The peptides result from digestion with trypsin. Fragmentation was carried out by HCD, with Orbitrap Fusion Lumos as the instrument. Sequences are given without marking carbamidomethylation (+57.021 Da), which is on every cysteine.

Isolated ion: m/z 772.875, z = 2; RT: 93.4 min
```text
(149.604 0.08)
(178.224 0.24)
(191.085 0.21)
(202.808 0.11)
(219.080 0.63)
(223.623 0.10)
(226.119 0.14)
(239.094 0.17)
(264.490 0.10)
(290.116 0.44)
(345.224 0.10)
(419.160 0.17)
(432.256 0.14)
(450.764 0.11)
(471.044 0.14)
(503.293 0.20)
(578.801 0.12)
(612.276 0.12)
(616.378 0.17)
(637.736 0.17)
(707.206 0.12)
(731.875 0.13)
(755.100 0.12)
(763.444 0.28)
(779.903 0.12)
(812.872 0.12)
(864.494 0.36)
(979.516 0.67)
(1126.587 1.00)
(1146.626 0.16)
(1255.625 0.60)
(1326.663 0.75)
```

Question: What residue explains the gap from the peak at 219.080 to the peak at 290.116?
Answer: Between the peaks lies a gap of 71.036, matching alanine (A), for which the residue mass is 71.037.

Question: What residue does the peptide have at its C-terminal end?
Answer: Arginine (R)

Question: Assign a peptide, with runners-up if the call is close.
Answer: M(ox)AAEFDTFLASGLR (confidence 0.99)

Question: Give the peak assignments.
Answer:
1126.587 y10
1326.663 y12
979.516 y9
219.080 b2
1255.625 y11
290.116 b3
864.494 y8
763.444 y7
191.085 a2
503.293 y5
616.378 y6
419.160 b4
432.256 y4
226.119 b3-64
345.224 y3